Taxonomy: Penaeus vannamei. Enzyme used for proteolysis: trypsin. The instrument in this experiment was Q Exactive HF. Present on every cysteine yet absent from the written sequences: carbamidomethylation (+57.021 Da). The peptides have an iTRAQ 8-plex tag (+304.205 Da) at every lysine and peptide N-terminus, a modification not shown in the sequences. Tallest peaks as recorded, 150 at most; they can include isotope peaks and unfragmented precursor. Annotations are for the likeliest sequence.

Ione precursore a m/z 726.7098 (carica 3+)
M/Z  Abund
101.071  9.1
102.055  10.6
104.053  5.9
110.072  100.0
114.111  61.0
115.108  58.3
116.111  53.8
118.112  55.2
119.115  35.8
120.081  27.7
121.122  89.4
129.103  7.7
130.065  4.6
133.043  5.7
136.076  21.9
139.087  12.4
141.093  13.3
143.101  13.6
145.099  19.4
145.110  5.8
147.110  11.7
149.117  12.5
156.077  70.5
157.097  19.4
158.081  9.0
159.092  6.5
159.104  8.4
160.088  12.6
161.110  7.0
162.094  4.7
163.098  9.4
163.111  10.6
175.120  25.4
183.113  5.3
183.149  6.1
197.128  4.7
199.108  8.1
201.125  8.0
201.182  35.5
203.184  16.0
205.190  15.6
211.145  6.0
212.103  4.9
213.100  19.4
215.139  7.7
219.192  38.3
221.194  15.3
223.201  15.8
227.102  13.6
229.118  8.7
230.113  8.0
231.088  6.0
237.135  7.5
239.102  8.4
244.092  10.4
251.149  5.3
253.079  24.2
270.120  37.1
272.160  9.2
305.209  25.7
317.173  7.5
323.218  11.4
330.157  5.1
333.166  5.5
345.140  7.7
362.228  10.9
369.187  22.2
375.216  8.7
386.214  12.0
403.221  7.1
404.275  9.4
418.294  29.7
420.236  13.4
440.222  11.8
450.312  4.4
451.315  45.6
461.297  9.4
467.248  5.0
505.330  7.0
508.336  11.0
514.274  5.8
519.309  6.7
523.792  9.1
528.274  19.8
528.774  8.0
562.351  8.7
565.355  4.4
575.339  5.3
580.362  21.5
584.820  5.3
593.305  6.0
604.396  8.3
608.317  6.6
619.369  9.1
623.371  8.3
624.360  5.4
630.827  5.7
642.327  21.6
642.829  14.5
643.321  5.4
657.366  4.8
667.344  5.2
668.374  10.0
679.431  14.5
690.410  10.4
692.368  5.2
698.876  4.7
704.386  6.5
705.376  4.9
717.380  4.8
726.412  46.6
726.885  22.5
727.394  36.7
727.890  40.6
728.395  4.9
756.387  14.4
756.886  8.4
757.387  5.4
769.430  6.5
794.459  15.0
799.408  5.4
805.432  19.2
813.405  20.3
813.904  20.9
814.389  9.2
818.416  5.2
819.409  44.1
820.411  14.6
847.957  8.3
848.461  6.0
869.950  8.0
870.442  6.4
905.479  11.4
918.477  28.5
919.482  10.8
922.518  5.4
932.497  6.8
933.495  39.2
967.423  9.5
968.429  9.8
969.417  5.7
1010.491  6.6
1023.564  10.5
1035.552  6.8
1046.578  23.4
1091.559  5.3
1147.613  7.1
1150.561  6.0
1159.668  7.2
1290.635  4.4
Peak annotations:
y1 +H 156.077
y2 +G 213.100
y3 +G 270.120
y4 +V 369.187
y5 +A 440.222
y7 +NL 667.344
y10 +DLD 1010.491
y12++ +HL 630.827
b1 +G 362.228
b2 +V 461.297
b3 +N 575.339
b4 +E 704.386
b5 +D 819.409
b6 +V 918.477
b7++ +H 528.274
b8++ +L 584.820
b9++ +D 642.327
b10++ +L 698.876
b11++ +D 756.387
b12++ +N 813.405
b13++ +L 869.950
b14++ +A 905.479
Imm-E 102.055
Imm-H 110.072
tag reporter 114.111
tag reporter 115.108
tag reporter 116.111
tag reporter 118.112
tag reporter 119.115
tag reporter 121.122
b7++ M+1 528.774
b9++ M+1 642.829
b11++ M+1 756.886
b11++ M+2 757.387
b12++ M+1 813.904
b5 M+1 820.411
b6 M+1 919.482
Possible peptides:
- GVNEDVHLDLDNLAVGGH	99%
Molecular formula: C86[13C]7H148N27[15N]O32 | Error: +2.6 ppm | Cleavages seen: 17 of 17 | From protein: Chlorophyllase (C7M84_001684, A0A423TT15) | Location: 143-160 | Organism: Penaeus vannamei | Observed mass: 2177.108 Da | Cleavage: one end was not made by the enzyme | Residues the ladder does not order: none